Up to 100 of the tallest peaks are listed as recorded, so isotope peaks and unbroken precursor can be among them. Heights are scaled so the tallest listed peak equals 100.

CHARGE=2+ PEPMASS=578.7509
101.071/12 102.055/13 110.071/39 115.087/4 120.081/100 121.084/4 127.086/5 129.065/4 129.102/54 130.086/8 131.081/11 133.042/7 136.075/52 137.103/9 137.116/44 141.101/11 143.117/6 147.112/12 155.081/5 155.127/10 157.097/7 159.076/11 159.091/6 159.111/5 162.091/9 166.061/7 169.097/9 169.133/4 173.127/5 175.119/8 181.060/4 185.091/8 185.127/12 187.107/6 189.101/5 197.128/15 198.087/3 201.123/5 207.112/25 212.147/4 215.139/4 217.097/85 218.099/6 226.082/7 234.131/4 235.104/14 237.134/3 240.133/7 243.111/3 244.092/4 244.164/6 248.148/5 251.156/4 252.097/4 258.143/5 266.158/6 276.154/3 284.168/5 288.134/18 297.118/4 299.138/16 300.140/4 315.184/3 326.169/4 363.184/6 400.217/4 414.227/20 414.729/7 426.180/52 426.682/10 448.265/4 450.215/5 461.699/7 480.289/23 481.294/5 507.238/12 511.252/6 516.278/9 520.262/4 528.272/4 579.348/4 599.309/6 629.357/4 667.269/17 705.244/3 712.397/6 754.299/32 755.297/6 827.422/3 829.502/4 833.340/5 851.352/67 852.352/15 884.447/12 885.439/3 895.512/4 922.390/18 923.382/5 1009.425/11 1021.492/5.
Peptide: FSAPSC(+57.02)GSSEK
Match confidence: 99%
PTMs: carbamidomethylation on C6 | Molecular formula: C47H73N13O19S | Monoisotopic mass: 1155.4866 Da | Bonds covered: 10 of 10 | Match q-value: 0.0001 | Protein: Histone-lysine N-methyltransferase 2A (KMT2A, Q03164) | Residues: 451-461 | Organism: Homo sapiens | Observed mass: 1155.487 Da | Order taken from the database: none
Peak annotations:
immonium E 102.055
immonium F 120.081
immonium F 13C 121.084
y1-18 129.102
y1-17 130.086
int(SA-28) 131.081
immonium C(cam) 133.042
int(AP-28) 141.101
y1 147.112
int(PS-28) 157.097
int(SA) 159.076
int(AP) 169.097
int(PS) 185.091
a2 207.112
b2-18 217.097
b2-18 13C 218.099
b2 235.104
y2-18 258.143
y2 276.154
b3-18 288.134
y3 363.184
y8^2 426.180
y8^2 13C 426.682
y4 450.215
y9^2 461.699
y5 507.238
y6 667.269
y7 754.299
y7 13C 755.297
y8-18 833.340
y8 851.352
y8 13C 852.352
y9 922.390
y10 1009.425

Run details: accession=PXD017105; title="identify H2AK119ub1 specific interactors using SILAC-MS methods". Biological source: Homo sapiens. Conditions of this sample: strain: HEK293T; material: nuclear extract pull-down; extract: mononucleosome pull-down, in-gel digest; bait: H2AK119ub1 mononucleosome and unmodified H2A mononucleosome mixed. The digestion used trypsin. MS/MS on Q Exactive, fragmentation by HCD.